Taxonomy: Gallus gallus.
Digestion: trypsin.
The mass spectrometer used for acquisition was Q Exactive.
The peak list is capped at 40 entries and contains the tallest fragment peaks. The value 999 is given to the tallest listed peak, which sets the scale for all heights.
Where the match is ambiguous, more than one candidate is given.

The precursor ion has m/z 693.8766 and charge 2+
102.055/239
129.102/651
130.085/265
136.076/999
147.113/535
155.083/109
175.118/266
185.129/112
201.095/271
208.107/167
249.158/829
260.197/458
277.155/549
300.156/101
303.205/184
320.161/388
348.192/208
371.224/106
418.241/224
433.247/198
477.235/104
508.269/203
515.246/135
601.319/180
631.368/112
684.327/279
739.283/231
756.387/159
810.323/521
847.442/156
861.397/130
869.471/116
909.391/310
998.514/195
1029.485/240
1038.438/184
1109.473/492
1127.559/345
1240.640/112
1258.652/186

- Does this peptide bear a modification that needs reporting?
  Nope.

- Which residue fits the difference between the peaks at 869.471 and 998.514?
  Measured gap 129.043 versus residue mass 129.043: a match to glutamate (E).

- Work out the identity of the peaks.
  - 102.055: E immonium
- 129.102: y1-18
- 130.085: y1-17
- 147.113: y1
- 260.197: y2
- 601.319: y11(2+)
- 631.368: y5
- 756.387: b8
- 847.442: y7
- 869.471: b9
- 998.514: b10
- 1127.559: b11
- 1240.640: b12
- 1258.652: y12

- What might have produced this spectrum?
  KGPGTVTDLEEIK
Confidence: 0.99

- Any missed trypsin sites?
  1 (after K1).

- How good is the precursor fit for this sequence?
  Error -1.1 ppm vs. calculated m/z 693.8774.